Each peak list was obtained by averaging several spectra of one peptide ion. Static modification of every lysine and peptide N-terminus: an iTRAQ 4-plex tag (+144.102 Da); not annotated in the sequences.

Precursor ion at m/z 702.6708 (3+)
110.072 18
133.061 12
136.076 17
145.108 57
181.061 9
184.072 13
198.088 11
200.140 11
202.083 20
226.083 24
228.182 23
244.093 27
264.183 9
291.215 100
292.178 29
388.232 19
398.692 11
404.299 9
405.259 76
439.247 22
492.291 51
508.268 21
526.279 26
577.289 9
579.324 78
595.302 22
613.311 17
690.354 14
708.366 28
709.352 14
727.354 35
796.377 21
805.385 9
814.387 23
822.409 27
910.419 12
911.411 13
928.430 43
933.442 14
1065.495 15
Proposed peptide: FFSSNSNIDQNESSNK
Confidence in the match: confident
PTMs: only the fixed ones
Molecular formula: C83[13C]6H136N24[15N]2O33
Fragment matches:
| m/z | ion |
|---|---|
| 291.215 | y1 +K |
| 405.259 | y2 +N |
| 492.291 | y3 +S |
| 579.324 | y4 +S |
| 708.366 | y5 +E |
| 822.409 | y6 +N |
| 1065.495 | y8 +DQ |
| 292.178 | b1 +F |
| 439.247 | b2 +F |
| 526.279 | b3 +S |
| 613.311 | b4 +S |
| 727.354 | b5 +N |
| 814.387 | b6 +S |
| 928.430 | b7 +N |
| 388.232 | y2-NH3 |
| 805.385 | y6-NH3 |
| 933.442 | y7-NH3 |
| 508.268 | b3-H2O |
| 595.302 | b4-H2O |
| 796.377 | b6-H2O |
| 910.419 | b7-H2O |
| 911.411 | b7-NH3 |
| 264.183 | a1 |
| 184.072 | int SN-H2O |
| 202.083 | int SN |
| 244.093 | int DQ |
| 145.108 | intact tag |

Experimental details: Organism of origin: Plasmodium falciparum. Fragmentation type: HCD.